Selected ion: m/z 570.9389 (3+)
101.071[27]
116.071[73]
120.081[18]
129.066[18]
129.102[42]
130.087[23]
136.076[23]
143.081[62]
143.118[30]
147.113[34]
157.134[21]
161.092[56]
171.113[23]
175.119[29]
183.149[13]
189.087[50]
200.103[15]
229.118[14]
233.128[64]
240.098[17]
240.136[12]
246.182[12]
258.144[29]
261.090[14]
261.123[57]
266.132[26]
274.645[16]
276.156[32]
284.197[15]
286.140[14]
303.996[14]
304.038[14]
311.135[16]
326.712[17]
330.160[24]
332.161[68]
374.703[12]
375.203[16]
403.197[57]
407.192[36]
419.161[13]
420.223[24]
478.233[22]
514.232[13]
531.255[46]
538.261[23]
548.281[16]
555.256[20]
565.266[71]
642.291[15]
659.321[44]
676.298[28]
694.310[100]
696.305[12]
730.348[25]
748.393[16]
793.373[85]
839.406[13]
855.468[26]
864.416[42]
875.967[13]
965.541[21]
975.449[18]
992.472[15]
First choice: STPYAAQQAVESAMEK
Probability correct: 0.99
Could also be: none close
Modifications: none
Elemental formula: C72H115N19O27S
Mass error: +1.1 ppm
Matched intensity: 50%
Backbone bonds with an ion: 11 of 15
Organism: Helicobacter cinaedi
Order not shown by the fragments: S1-T2, Y4-Q7
Peaks accounted for: {"y_6": 694.31, "y_7": 793.37, "y_5": 565.27, "internal PYA": 332.16, "internal PYAA": 403.20, "a_2": 161.09, "b_2": 189.09, "internal PYAAQ": 531.26, "y_1-H2O": 129.10, "y_8": 864.42, "y_3": 407.19, "y_1": 147.11, "y_2": 276.16, "a_3": 258.14, "y_6-H2O": 676.30, "imm(Q)": 101.07, "imm(Y)": 136.08, "y_1-NH3": 130.09, "y_4": 478.23, "y_9-NH3": 975.45, "y_9": 992.47, "b_3": 286.14, "internal ESAM": 419.16}

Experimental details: This one is from Helicobacter cinaedi CCUG 18818 = ATCC BAA-847. Bacterial cells lysed in SDS/urea, reduced with DTT, alkylated with iodoacetamide, trypsin digested, StageTip desalted; nanoLC on 50 cm C18 column, Q Exactive HF-X DDA top-15 HCD; Mascot and X! Tandem search. Sample conditions: strain: ATCC BAA-847. The enzyme used for digestion was trypsin.